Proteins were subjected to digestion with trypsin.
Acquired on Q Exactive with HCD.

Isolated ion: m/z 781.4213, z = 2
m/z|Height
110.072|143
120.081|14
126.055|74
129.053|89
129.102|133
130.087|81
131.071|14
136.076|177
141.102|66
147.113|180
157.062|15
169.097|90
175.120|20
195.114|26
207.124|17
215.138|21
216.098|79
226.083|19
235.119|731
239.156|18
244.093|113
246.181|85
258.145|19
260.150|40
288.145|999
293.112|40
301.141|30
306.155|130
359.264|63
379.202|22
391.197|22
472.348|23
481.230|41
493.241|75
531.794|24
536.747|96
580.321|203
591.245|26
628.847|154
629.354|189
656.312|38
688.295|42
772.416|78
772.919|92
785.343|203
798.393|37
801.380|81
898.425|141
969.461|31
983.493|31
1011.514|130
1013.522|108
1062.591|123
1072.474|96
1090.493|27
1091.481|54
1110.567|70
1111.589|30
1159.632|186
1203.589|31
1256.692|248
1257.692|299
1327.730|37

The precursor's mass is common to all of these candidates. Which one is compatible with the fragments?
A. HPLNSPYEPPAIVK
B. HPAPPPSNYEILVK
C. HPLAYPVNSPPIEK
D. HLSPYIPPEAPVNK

B. Matched b and y ions per candidate: 6 for A, 17 for B, 3 for C and 1 for D.

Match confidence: 0.99
Peak annotations: 288.145 [b3-H2O], 235.119 [b2], 1257.692 [y11 M+1], 1256.692 [y11], 580.321 [y10²⁺], 629.354 [y11²⁺ M+1], 1159.632 [y10], 147.113 [y1], 136.076 [Imm-Y], 628.847 [y11²⁺], 110.072 [Imm-H], 129.102 [y1-H2O], 306.155 [b3], 1062.591 [y9], 1072.474 [b10-H2O], 536.747 [b10-H2O²⁺], 772.919 [parent-H2O²⁺ M+1], 169.097 [PA internal], 246.181 [y2], 130.087 [y1-NH3], 772.416 [parent-H2O²⁺], 493.241 [PPPSN internal], 141.102 [PA-CO internal], 359.264 [y3], 688.295 [PPSNYE internal], 481.230 [b9²⁺], 293.112 [YE internal], 798.393 [b8], 1327.730 [y12], 1203.589 [b11], 1090.493 [b10], 195.114 [PP internal], 591.245 [PSNYE internal], 531.794 [y9²⁺], 472.348 [y4], 207.124 [a2]